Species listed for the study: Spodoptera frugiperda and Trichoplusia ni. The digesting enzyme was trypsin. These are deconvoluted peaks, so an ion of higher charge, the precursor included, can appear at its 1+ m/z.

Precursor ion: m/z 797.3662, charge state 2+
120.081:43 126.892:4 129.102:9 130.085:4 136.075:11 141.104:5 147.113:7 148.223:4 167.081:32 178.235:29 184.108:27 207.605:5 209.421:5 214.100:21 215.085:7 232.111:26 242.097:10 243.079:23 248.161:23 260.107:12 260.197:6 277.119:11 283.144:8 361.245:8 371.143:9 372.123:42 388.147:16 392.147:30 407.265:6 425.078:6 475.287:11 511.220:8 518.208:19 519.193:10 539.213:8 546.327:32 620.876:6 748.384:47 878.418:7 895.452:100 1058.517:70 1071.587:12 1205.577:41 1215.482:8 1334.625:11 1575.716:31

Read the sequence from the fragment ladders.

Precursor m/z 797.3662 at 2+ works out to 1592.718 Da neutral mass.

Start at 19.018 (water plus a proton) and follow the y series from the C-terminus:
y1 147.113: +128.095 = K
y2 248.161: +101.048 = T
y3 361.245: +113.084 = L/I
y4 475.287: +114.042 = N
y5 546.327: +71.040 = A
y7 748.384: +202.057 = a mass that would fit D + S
y8 895.452: +147.068 = F
y9 1058.517: +163.065 = Y
y10 1205.577: +147.060 = F
y11 1334.625: +129.048 = E
Gap from the last y ion to MH+: 259.10 = a mass that would fit C(+57.02) + V, or M + Q

Together the steps give {259.10}EFYF{202.057}ANLTK, with each open stretch written as its mass. Read L as L or I.

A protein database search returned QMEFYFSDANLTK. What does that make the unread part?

259.10 Da is QM, whose residues add up to 259.099.
202.057 Da is SD, whose residues add up to 202.059.
The peptide's calculated mass is 1592.718 Da.

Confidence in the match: confident
Fragment ions: y8 at 895.452; y9 at 1058.517; y7 at 748.384; imm(F) at 120.081; b3-NH3 at 372.123; y10 at 1205.577; y5 at 546.327; a2 at 232.111; b2-NH3 at 243.079; y2 at 248.161; b4-H2O at 518.208; internal SDAN at 388.147; b2 at 260.107; y11 at 1334.625; y4 at 475.287; imm(Y) at 136.075; internal EF at 277.119; b2-H2O at 242.097; b4-NH3 at 519.193; y1-H2O at 129.102; b3-H2O at 371.143; b10-H2O at 1215.482; y3 at 361.245; y1 at 147.113; y8-NH3 at 878.418; y1-NH3 at 130.085